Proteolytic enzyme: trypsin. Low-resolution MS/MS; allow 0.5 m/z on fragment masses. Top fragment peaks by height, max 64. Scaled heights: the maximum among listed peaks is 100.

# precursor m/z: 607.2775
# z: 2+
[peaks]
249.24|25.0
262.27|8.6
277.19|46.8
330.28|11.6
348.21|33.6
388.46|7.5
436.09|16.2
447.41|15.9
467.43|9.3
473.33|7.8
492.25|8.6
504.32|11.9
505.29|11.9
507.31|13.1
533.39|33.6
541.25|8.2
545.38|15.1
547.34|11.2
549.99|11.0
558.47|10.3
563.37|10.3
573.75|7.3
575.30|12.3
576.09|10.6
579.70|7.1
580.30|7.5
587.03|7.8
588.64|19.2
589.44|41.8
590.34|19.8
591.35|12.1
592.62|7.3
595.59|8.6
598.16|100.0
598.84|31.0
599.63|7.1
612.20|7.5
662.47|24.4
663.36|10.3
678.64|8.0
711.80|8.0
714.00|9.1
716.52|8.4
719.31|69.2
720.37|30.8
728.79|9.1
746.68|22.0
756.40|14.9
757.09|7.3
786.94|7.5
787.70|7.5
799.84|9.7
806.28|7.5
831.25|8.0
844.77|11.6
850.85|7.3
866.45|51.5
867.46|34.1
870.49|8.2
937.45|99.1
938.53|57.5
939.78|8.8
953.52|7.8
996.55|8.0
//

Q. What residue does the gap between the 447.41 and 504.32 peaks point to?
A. The spacing of 56.91 matches glycine (G), whose residue mass is 57.02.

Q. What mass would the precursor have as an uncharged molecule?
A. Neutral mass: 1212.540 Da; formula: (m/z − 1.00728) × 2.

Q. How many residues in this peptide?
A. The peptide is 12 residues long.

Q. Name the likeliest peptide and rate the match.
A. {"FEAFGSAGNADK": 0.99}

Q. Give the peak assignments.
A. 598.16 (p-H2O++); 937.45 (y10); 719.31 (y8); 938.53 (y10 M+1); 866.45 (y9); 277.19 (b2); 867.46 (y9 M+1); 348.21 (b3); 720.37 (y8 M+1); 249.24 (a2); 662.47 (y7); 447.41 (y4); 575.30 (y6); 504.32 (y5); 330.28 (b3-H2O); 663.36 (y7 M+1); 262.27 (y2)